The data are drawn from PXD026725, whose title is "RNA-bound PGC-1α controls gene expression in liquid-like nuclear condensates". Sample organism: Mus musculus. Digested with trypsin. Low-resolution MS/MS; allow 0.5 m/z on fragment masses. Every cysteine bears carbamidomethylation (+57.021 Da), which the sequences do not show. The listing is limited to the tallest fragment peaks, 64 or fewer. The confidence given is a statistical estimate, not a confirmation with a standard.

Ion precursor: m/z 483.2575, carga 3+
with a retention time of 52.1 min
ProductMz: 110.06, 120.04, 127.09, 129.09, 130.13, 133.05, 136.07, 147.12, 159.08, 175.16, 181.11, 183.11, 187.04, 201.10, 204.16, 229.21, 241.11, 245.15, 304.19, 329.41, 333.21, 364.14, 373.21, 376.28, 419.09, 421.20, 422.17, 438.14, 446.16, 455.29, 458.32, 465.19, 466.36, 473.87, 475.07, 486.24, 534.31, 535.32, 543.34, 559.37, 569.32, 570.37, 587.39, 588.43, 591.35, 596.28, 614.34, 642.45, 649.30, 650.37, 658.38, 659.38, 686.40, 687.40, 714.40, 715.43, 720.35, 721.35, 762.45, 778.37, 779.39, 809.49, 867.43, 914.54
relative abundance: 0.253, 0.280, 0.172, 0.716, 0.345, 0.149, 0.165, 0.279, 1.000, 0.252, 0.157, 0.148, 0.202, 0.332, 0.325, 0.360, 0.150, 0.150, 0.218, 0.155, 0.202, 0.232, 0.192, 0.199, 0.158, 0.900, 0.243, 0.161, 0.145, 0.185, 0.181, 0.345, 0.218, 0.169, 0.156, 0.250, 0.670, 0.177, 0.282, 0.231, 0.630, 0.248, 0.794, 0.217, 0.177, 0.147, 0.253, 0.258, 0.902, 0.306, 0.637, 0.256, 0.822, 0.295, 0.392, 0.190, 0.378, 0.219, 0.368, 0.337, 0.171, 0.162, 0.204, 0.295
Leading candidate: TRDITVLDLGCGK
Confidence: very strong, 99%
Modified residues: only the fixed ones | Precursor error: +0.4 ppm | Bond coverage: 10 of 12 | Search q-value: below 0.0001 | Taxon: Mus musculus | Order not shown by the fragments: T1-D3
Explained peaks: y1 at 147.12, y2 at 204.16, y3 at 364.14, y4 at 421.20, y5 at 534.31, y6 at 649.30, y7 at 762.45, b3 at 373.21, b4 at 486.24, b5 at 587.39, b6 at 686.40, b8 at 914.54, y1-H2O at 129.09, b2-NH3 at 241.11, b5-H2O at 569.32, b12-H2O(2+) at 642.45, a5 at 559.37, b3(2+) or y2-NH3 at 187.04, y4 13C at 422.17, y5 13C at 535.32, b5-H2O 13C at 570.37, b5 13C at 588.43, y6 13C at 650.37, b6 13C at 687.40